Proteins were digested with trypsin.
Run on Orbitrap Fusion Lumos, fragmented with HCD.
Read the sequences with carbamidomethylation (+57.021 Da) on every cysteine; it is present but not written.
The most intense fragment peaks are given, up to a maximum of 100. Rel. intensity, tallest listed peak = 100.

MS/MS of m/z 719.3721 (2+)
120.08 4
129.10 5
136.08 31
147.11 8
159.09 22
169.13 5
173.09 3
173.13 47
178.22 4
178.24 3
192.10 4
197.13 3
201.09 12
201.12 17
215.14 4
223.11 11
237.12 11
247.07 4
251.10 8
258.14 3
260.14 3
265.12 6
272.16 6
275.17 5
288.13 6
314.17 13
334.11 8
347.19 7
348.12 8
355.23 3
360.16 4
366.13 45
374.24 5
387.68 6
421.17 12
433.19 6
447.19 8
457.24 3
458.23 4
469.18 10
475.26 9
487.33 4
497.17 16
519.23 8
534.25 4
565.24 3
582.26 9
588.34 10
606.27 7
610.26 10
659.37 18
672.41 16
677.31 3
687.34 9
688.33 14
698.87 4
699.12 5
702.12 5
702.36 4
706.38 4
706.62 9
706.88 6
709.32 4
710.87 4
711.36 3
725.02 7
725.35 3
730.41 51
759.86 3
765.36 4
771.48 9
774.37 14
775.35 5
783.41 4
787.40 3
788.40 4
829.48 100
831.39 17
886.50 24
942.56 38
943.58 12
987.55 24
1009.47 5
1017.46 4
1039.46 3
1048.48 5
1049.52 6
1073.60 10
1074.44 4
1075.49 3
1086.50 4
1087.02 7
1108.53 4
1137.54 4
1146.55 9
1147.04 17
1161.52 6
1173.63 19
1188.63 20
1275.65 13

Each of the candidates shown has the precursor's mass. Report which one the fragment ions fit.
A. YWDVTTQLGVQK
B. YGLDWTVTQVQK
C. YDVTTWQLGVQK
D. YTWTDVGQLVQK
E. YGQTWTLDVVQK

D (YTWTDVGQLVQK).

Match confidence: confident
Marked peaks:
- 129.10: y1-H2O
- 136.08: immonium Y
- 147.11: y1
- 159.09: immonium W
- 237.12: a2
- 258.14: y2-NH3
- 265.12: b2
- 275.17: y2
- 374.24: y3
- 433.19: b3-H2O
- 487.33: y4
- 672.41: y6
- 771.48: y7
- 886.50: y8
- 987.55: y9
- 1146.55: b10-NH3
- 1173.63: y10
Apparently also in the isolation window: YSDMIVAAIQAEK (2+, m/z 719.87): b2 251.10, y3 347.19, b3 366.13, y4 475.26, b4 497.17, y5 588.34, b5 610.26, y6 659.37, b6 709.32, y7 730.41, y8 829.48, y9 942.56, y11 1188.63